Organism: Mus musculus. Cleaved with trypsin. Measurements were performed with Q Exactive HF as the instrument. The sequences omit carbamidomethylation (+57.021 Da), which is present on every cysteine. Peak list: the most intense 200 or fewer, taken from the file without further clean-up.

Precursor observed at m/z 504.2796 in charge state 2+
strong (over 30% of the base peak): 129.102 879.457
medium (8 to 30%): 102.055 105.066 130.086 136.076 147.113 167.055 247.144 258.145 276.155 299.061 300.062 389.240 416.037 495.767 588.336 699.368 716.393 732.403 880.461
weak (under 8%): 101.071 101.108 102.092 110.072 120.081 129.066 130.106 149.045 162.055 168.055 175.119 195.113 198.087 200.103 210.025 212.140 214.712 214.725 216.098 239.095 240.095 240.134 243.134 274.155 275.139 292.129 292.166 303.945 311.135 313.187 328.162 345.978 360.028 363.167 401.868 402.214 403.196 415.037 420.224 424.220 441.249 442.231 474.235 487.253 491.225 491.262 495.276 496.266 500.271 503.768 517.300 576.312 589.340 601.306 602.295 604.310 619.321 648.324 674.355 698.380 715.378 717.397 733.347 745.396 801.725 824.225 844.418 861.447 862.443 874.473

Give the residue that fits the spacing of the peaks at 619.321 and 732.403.
Difference 113.082, in line with leucine or isoleucine (L/I) (residue mass 113.084).

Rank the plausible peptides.
KYQAQLEK
Est. probability: 99%
Other possibilities: none close

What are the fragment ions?
101.071 [imm. Q]; 101.108 [a1]; 102.055 [imm. E]; 129.102 [y1-H2O]; 130.086 [y1-NH3]; 130.106 [y1-H2O iso1]; 136.076 [imm. Y]; 147.113 [y1]; 200.103 [QA internal]; 243.134 [LE internal]; 258.145 [y2-H2O]; 274.155 [b2-H2O]; 275.139 [b2-NH3]; 276.155 [y2]; 292.129 [YQ internal]; 292.166 [b2]; 313.187 [AQL internal]; 328.162 [QAQ internal]; 363.167 [YQA internal]; 389.240 [y3]; 402.214 [b3-H2O]; 403.196 [b3-NH3]; 420.224 [b3]; 441.249 [QAQL internal]; 442.231 [AQLE internal]; 474.235 [b4-NH3]; 491.225 [YQAQ internal]; 491.262 [b4]; 495.276 [parent-H2O++]; 495.767 [parent-NH3++]; 496.266 [parent-NH3++ iso1]; 500.271 [y4-NH3]; 517.300 [y4]; 588.336 [y5]; 589.340 [y5 iso1]; 601.306 [b5-H2O]; 602.295 [b5-NH3]; 619.321 [b5]; 698.380 [y6-H2O]; 699.368 [y6-NH3]; 715.378 [b6-NH3]; 716.393 [y6]; 717.397 [y6 iso1]; 732.403 [b6]; 844.418 [b7-NH3]; 861.447 [b7]; 862.443 [b7 iso1]; 879.457 [y7]; 880.461 [y7 iso1]

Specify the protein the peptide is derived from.
Centrosomal protein of 57 kDa (Cep57, Q8CEE0), residues 419 to 426.

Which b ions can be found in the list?
b2, b3, b4, b5, b6 and b7.

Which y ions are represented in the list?
y1, y2, y3, y4, y5, y6 and y7.